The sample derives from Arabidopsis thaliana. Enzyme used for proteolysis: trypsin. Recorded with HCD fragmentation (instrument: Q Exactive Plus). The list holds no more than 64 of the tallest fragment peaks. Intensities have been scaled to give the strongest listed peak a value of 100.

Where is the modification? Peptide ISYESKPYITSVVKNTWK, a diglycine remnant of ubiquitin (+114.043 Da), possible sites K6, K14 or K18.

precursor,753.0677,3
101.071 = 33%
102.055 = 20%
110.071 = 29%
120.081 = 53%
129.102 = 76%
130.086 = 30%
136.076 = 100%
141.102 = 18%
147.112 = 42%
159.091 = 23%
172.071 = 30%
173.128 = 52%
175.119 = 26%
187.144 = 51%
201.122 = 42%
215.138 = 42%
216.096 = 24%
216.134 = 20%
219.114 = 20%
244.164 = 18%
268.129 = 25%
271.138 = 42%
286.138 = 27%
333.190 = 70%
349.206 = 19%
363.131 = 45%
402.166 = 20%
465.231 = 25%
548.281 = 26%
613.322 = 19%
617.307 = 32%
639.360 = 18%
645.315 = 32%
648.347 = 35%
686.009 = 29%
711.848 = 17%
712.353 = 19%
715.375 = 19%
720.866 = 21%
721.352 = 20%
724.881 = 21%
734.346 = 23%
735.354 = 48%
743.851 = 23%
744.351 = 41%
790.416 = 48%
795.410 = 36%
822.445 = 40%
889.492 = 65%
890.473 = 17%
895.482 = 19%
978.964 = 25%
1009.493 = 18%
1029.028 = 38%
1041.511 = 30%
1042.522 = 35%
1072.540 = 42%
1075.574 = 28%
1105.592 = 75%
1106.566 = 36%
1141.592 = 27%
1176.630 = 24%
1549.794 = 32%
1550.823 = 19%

ISYESKPYITSVVK[+114.0429]NTWK, modified at K14. Ion evidence (y1 at 147.112 and y2 at 333.190) fits K14, not K18. y5 at 790.416, y6 at 889.492 and y8 at 1075.574 can be matched with the modification on K14, but not with it on K6.

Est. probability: 99%
Fragment annotation:
mz,ion
102.06,immonium E
129.10,y1-H2O
130.09,y1-NH3
136.08,immonium Y
147.11,y1
159.09,immonium W
173.13,a2
201.12,b2
333.19,y2
465.23,internal YITS
548.28,y4
790.42,y5
889.49,y6
1029.03,y16(2+)
1072.54,y17(2+)
1075.57,y8
1176.63,y9